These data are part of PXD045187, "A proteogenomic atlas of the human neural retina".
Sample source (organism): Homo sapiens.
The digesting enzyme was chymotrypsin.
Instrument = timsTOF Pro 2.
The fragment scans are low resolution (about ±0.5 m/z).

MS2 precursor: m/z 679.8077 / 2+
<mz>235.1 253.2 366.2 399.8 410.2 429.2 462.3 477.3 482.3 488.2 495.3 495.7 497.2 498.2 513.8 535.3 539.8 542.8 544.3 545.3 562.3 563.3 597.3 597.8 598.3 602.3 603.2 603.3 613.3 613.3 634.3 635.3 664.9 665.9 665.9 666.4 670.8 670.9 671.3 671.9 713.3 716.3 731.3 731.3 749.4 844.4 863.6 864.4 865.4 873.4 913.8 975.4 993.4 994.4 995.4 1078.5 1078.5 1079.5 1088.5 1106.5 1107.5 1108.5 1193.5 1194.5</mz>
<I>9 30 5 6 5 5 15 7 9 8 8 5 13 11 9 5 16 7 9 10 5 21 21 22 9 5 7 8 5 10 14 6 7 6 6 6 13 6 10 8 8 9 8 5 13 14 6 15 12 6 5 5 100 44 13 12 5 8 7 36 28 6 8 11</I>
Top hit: DFKATADDELSF, probability 0.99
Chemical formula: C60H87N13O23
Calculated monoisotopic mass: 1357.6038 Da
Error: -2.2 ppm
Explained intensity: 62%
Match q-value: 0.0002
Source protein: Growth factor receptor-bound protein 2 (GRB2, P62993)
Protein positions: 8-19
Precursor neutral mass: 1357.601 Da
Fragment matches:
235.1 → a2 or y2-18
253.2 → y2
366.2 → y3
462.3 → b4
477.3 → y4-18
495.3 → y4
497.2 → b9^2+
535.3 → a5
539.8 → y10-18^2+
545.3 → b5-18
563.3 → b5
597.3 → b11^2+
613.3 → y11-18^2+
634.3 → b6
635.3 → b6 isotope
670.8 → parent-18^2+
731.3 → b7-18
749.4 → b7
864.4 → b8
975.4 → b9-18
993.4 → b9
994.4 → b9 isotope
1078.5 → y10-18 or a10
1088.5 → b10-18
1106.5 → b10
1107.5 → b10 isotope
1193.5 → b11